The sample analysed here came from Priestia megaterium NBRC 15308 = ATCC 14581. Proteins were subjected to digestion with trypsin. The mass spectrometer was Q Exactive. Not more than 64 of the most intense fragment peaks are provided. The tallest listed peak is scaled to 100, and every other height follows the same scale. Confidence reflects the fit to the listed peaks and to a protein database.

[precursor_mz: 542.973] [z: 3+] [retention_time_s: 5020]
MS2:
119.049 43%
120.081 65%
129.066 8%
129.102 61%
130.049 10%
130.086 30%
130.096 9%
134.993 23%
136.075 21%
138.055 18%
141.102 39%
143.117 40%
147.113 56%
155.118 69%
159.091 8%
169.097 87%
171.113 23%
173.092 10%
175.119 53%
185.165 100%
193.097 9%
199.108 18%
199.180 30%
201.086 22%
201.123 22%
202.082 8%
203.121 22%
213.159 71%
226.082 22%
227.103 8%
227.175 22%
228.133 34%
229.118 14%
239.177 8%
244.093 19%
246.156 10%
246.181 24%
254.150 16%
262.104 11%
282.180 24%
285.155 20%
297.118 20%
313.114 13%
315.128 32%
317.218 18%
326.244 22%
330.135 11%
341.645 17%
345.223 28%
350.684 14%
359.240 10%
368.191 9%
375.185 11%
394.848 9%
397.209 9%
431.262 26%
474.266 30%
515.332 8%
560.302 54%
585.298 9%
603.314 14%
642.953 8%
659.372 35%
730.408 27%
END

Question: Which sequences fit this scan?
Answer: VLLLNSGAEAVENAVK [confident, 99%]

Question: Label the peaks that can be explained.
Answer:
y1-H2O	129.102
y1-NH3	130.086
y1	147.113
a2	185.165
b2	213.159
y2	246.181
internal NAV	285.155
internal ENA-H2O	297.118
internal ENA	315.128
y3	317.218
b3	326.244
y4	431.262
y5	560.302
y6	659.372
y7	730.408

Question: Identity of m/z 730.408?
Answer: The peak at m/z 730.408 comes from y7, that is, the last 7 residues (AVENAVK), charge 1+.

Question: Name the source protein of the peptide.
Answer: (S)-3-amino-2-methylpropionate transaminase (gabT, A0A0B6ASF7), residues 118 to 133.

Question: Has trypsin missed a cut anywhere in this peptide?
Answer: None present.